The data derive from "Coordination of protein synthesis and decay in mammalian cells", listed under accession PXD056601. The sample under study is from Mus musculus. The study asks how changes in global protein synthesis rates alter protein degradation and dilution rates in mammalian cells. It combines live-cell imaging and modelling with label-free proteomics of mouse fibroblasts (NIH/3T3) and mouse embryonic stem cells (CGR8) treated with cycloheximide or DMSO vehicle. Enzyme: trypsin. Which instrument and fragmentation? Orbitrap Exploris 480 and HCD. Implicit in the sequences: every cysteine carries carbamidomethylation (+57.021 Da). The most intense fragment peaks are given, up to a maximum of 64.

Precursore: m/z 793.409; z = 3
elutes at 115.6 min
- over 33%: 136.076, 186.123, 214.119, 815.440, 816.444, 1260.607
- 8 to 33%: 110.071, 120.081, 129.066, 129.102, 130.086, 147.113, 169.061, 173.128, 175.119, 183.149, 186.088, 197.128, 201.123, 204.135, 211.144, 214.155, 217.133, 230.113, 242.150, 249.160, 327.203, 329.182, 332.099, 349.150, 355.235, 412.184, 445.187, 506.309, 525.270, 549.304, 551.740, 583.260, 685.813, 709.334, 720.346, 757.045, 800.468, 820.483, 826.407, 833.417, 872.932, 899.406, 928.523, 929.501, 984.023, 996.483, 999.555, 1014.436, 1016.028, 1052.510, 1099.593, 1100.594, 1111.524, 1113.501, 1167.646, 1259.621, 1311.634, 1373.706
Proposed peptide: (-17.03)-QLLLQTQLM(+15.99)DQLQHEEVQGK - 0.60; else another sequence or form - 0.40
Neutral mass: 2377.205 Da
Explained peaks:
110.071 imm H
129.102 y1-H2O
130.086 y1-NH3
147.113 y1
186.123 y2-H2O
197.128 a2
204.135 y2
525.270 y9-H2O(2+)
720.346 y12-H2O(2+)
826.407 y7
Apparently also in the isolation window: NVLCGNIPPDLFAR (2+, m/z 793.42): y1 175.119, b2 214.119, b3 327.203, y4 506.309, y7 815.440, y8 928.523, y10 1099.593, y11 1259.621